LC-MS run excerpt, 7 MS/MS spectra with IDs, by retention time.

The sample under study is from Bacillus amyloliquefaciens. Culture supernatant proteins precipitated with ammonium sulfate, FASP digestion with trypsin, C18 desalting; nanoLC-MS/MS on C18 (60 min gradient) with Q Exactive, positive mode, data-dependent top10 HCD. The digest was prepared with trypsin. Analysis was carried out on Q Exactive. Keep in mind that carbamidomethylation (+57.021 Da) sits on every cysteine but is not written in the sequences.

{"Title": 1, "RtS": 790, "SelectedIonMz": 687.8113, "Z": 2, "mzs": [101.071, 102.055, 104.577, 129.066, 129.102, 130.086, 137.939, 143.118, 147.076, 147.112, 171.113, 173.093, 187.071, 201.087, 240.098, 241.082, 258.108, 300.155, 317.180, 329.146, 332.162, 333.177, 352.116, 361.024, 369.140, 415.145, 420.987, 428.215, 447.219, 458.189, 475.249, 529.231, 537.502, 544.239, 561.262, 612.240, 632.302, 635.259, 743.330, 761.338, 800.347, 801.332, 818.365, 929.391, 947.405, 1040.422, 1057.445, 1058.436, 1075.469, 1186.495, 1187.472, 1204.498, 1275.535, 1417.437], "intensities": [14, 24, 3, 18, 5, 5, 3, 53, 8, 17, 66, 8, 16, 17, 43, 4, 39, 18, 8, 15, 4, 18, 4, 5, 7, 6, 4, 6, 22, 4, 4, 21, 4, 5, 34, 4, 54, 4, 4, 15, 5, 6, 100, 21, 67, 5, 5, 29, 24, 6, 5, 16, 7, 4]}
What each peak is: y1 +K at 147.11, y3 +GE at 333.18, y4 +N at 447.22, y5 +N at 561.26, y6 +A at 632.30, y7 +E at 761.34, y8 +G at 818.37, y9 +E at 947.41, y10 +Q at 1075.47, y11 +E at 1204.50, y12 +A at 1275.54, b2 +VA at 171.11, b3 +E at 300.16, b4 +Q at 428.22, b7 +EGE at 743.33, y1-H2O at 129.10, y1-NH3 at 130.09, y5-NH3 at 544.24, y8-H2O at 800.35, y8-NH3 at 801.33, y9-H2O at 929.39, y10-H2O at 1057.45, y10-NH3 at 1058.44, y10-H2O++ at 529.23, y11-H2O at 1186.50, y11-NH3 at 1187.47, a2 at 143.12, internal AE-CO at 173.09, internal EG at 187.07, internal AE at 201.09, internal EQ-H2O at 240.10, internal EQ at 258.11, internal AEQ at 329.15, internal AEQE at 458.19, Q immonium at 101.07, E immonium at 102.06
Suggested sequence: VAEQEGEANNGEK
Assignment confidence: almost certain, 99%
Modifications: none
Monoisotopic mass: 1373.6059 Da
Explained intensity: 89%
Bond coverage: 11 of 12
From protein: Flagellar motor stator protein MotA (motA, A0AAP4DJ06)
Location: 254-266
Protein's organism: Bacillus amyloliquefaciens

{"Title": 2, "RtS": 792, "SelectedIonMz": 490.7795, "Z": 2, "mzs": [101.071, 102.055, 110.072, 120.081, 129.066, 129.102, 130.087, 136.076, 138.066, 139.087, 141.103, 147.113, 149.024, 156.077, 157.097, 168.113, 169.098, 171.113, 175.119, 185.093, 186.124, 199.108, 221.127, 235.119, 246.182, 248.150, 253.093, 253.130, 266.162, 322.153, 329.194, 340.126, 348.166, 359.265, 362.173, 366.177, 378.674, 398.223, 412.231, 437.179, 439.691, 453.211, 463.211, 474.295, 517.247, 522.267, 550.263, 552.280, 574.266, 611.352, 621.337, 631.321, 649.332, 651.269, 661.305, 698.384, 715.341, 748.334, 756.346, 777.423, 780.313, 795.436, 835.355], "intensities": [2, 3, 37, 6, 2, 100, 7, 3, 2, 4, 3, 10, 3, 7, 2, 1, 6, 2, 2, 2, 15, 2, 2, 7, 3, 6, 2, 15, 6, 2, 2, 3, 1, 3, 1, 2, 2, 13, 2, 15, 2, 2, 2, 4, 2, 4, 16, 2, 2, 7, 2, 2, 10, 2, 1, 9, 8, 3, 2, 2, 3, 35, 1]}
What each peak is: y1 +K at 147.11, y2 +V at 246.18, y3 +I at 359.27, y4 +D at 474.30, y5 +H at 611.35, y6 +S at 698.38, y7 +P at 795.44, y7++ at 398.22, b2 +GK at 186.12, y1-H2O at 129.10, y1-NH3 at 130.09, y7-H2O at 777.42, b2-H2O at 168.11, b2-NH3 at 169.10, internal PSH at 322.15, internal SHD at 340.13, internal HDI at 366.18, internal PSHD at 437.18, internal SHDI at 453.21, internal PSHDI at 550.26, internal PSHDIV at 649.33, H immonium at 110.07
Suggested sequence: GKPSHDIVK
Assignment confidence: almost certain, 99%
Modifications: none
Monoisotopic mass: 979.5451 Da
Explained intensity: 70%
Bond coverage: 7 of 8
Looks chimeric with: FSSSGGGGGGGR (2+, m/z 491.72): y1 at 175.12, y7 at 517.25, y8 at 574.27, y9 at 661.31, y10 at 748.33

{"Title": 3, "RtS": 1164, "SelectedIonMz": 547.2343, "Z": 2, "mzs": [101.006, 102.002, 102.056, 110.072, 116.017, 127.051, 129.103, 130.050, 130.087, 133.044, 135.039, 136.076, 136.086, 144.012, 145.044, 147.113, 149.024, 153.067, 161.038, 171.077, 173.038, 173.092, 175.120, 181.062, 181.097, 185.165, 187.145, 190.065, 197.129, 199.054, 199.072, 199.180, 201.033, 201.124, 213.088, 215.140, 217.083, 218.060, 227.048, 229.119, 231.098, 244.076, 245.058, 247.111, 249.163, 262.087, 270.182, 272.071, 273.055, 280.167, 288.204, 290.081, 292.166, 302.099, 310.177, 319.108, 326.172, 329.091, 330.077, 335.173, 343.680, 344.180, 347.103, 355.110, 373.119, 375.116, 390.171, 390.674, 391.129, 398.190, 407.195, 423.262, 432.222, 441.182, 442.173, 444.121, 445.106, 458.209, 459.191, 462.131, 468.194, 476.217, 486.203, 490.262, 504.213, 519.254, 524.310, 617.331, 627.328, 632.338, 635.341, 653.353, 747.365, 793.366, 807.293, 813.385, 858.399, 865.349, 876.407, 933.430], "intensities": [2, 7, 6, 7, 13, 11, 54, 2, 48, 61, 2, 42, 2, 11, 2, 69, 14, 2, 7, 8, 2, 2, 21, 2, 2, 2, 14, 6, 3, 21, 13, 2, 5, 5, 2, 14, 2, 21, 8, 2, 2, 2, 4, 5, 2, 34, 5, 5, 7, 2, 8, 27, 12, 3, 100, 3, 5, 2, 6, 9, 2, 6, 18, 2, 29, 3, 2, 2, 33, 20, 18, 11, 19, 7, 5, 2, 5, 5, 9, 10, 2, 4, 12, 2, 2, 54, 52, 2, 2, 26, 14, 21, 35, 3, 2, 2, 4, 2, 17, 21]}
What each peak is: y1 +R at 175.12, y4 +GAE at 432.22, y5 +S at 519.25, y6 +L at 632.34, y7 +D at 747.37, y8 +E at 876.41, y9 +G at 933.43, b2 +CG at 218.06, b3 +E at 347.10, b4 +D at 462.13, y8-H2O at 858.40, y9-H2O++ at 458.21, b3-H2O at 329.09, b4-H2O at 444.12, a1 at 133.04, a2 at 190.07, a3 at 319.11, internal GED at 302.10, E immonium at 102.06
Suggested sequence: CGEDLSGAER
Assignment confidence: almost certain, 99%
Modifications: only the fixed ones
Monoisotopic mass: 1092.4506 Da
Explained intensity: 27%
Bond coverage: 7 of 9

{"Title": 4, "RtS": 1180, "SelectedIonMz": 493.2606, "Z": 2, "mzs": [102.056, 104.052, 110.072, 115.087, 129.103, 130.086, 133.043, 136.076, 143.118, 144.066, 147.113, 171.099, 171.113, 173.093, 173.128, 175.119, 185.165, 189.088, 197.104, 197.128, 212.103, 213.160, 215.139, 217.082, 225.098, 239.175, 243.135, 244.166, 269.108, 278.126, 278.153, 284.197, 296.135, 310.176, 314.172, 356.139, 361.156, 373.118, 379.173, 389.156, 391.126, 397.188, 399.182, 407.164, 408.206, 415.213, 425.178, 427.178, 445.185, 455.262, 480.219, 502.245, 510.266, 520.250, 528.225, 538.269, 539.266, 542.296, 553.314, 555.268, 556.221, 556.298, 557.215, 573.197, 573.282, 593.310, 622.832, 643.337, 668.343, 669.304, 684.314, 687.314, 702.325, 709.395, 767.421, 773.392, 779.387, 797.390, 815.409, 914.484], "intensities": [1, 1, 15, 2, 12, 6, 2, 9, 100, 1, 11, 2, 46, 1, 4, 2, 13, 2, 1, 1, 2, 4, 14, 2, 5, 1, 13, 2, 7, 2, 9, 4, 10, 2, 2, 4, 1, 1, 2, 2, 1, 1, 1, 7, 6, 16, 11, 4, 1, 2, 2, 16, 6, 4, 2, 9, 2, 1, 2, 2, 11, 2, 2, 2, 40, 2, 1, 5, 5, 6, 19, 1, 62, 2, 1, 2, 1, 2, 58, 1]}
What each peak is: y1 +K at 147.11, y2 +M at 278.15, y3 +H at 415.21, y4 +S at 502.25, y5 +A at 573.28, y6 +E at 702.33, y7 +I at 815.41, y7++ at 408.21, y8 +V at 914.48, b2 +AV at 171.11, b3 +I at 284.20, y1-H2O at 129.10, y1-NH3 at 130.09, y5-H2O at 555.27, y6-H2O at 684.31, a2 at 143.12, internal VI-CO at 185.17, internal SH-CO at 197.10, internal VI at 213.16, internal IE-CO at 215.14, internal SH at 225.10, internal IE at 243.14, internal HM at 269.11, internal ASH-H2O at 278.13, internal ASH at 296.14, internal IEA at 314.17, internal SHM at 356.14, internal EASH at 425.18, internal ASHM at 427.18, E immonium at 102.06, M immonium at 104.05, H immonium at 110.07
Suggested sequence: AVIEASHMK
Assignment confidence: almost certain, 99%
Modifications: none
Monoisotopic mass: 984.5063 Da
Explained intensity: 80%
Bond coverage: 8 of 8
From protein: YdhK family protein (PV946_15010, A0AAP4DJ53)
Location: 134-142
Protein's organism: Bacillus amyloliquefaciens

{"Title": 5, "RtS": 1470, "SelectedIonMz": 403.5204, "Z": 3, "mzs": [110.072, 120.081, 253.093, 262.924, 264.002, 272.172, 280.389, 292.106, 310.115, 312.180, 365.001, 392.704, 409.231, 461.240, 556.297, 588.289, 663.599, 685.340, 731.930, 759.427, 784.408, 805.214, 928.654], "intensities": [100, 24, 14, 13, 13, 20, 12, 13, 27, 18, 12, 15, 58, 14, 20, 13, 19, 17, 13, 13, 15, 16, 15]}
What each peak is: y2 +RP at 272.17, y3 +H at 409.23, y4 +F at 556.30, y5 +E at 685.34, y6 +V at 784.41, y6++ at 392.70, y7++ +H at 461.24, internal DH at 253.09, internal GDH at 310.12, H immonium at 110.07, F immonium at 120.08
Suggested sequence: DGDHVEFHRP
Assignment confidence: almost certain, 99%
Modifications: none
Monoisotopic mass: 1207.5370 Da
Explained intensity: 66%
Bond coverage: 6 of 9
From protein: Stress protein (PV946_17395, A0AAP4DJJ5)
Location: 152-161
Protein's organism: Bacillus amyloliquefaciens

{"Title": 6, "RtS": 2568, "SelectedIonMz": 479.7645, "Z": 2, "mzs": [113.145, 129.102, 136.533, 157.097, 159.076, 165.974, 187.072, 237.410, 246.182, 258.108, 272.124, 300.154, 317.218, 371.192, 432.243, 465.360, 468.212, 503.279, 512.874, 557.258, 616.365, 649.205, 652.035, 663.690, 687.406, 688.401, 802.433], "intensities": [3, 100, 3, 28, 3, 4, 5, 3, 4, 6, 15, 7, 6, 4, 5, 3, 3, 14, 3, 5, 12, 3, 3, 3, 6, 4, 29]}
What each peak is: y2 +VK at 246.18, y3 +A at 317.22, y4 +D at 432.24, y5 +A at 503.28, y6 +L at 616.37, y7 +A at 687.41, y8 +D at 802.43, b2 +GV at 157.10, b3 +D at 272.12, a2 at 129.10, internal DA-CO at 159.08, internal DA at 187.07, internal ADA at 258.11, internal DAL at 300.15, internal DALA at 371.19
Suggested sequence: GVDALADAVK
Assignment confidence: almost certain, 99%
Modifications: none
Monoisotopic mass: 957.5131 Da
Explained intensity: 85%
Bond coverage: 7 of 9

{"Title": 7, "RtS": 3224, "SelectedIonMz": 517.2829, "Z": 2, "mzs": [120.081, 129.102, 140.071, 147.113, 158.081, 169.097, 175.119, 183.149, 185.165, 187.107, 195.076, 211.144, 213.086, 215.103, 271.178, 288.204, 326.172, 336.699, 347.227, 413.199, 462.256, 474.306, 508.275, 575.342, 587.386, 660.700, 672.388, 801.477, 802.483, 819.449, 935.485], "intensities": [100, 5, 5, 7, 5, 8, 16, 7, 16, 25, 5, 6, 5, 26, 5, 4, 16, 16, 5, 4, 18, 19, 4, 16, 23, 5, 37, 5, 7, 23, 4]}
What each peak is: y1 +K at 147.11, y3 +SL at 347.23, y4 +D at 462.26, y5 +I at 575.34, y6 +P at 672.39, y6++ at 336.70, y7 +F at 819.45, b2 +VD at 215.10, y1-H2O at 129.10, a2 at 187.11, prec-H2O++ at 508.28, internal PI-CO at 183.15, internal PI at 211.14, internal PID at 326.17, internal PIDS at 413.20, F immonium at 120.08
Suggested sequence: VDFPIDSLK
Assignment confidence: almost certain, 99%
Modifications: none
Monoisotopic mass: 1032.5492 Da
Explained intensity: 71%
Bond coverage: 6 of 8
From protein: Glycosyltransferase (PV946_15035, A0AAP3YH98)
Location: 216-224
Protein's organism: Bacillus amyloliquefaciens